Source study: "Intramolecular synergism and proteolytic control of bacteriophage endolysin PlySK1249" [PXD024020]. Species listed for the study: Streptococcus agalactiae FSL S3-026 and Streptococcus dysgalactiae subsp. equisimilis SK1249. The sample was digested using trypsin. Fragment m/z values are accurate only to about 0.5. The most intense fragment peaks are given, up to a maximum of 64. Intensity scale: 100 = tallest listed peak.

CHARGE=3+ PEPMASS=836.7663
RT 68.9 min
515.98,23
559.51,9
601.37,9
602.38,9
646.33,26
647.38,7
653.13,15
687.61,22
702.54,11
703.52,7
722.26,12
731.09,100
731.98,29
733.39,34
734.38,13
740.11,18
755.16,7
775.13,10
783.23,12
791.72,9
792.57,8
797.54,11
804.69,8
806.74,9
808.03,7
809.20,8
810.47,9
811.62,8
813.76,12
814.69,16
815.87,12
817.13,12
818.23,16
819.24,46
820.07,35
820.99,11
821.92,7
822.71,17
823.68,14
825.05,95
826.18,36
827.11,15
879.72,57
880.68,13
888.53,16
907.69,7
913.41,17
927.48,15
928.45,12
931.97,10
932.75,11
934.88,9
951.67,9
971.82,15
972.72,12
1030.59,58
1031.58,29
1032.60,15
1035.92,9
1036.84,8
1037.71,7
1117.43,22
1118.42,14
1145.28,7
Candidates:
- QLADGIETVYLSTSPSLSPISSSR | probable, 90%
Calculated mass: 2507.2755 Da
Intensity explained: 33%
Interpreted peaks: 646.33: y6+ | 647.38: y6+ 13C | 731.09: b14-H2O++ | 733.39: y7+ | 734.38: y7+ 13C | 740.11: b14++ | 879.72: b17-H2O++ | 888.53: b17++ | 927.48: b9+ | 931.97: b18++ | 1030.59: y10+ | 1031.58: y10+ 13C